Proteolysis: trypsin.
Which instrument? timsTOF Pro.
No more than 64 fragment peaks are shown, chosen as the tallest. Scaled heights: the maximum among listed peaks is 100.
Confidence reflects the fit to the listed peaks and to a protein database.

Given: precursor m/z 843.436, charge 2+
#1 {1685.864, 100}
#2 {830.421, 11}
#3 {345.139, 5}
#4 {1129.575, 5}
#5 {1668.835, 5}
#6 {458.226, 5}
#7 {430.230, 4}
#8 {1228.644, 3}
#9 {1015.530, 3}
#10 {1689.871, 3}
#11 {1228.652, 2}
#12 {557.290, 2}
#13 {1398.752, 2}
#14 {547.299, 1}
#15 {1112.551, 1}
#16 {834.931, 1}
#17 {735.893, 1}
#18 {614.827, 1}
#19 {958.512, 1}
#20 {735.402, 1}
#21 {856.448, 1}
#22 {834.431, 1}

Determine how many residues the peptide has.
It contains 16 residues.

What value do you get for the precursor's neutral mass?
The neutral mass is 1684.857 Da, from (m/z − 1.00728) × 2.

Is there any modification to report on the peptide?
Yes, list carbamidomethylation on C15.

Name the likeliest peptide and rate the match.
* DTAGIVNGKPGEIVC(cam)R - very high, 99%

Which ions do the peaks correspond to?
| m/z | ion |
|---|---|
| 1685.864 | precursor |
| 830.421 | y7 |
| 345.139 | b4 |
| 1129.575 | y10 |
| 458.226 | b5 |
| 430.230 | a5 |
| 1228.644 | y11 |
| 1015.530 | y9 |
| 557.290 | b6 |
| 1398.752 | y13 |
| 547.299 | y4 |
| 1112.551 | y10-NH3 |
| 834.931 | precursor-NH3^2+ |
| 614.827 | y11^2+ |
| 958.512 | y8 |
| 735.402 | y14^2+ |
| 856.448 | b9 |
| 834.431 | precursor-H2O^2+ |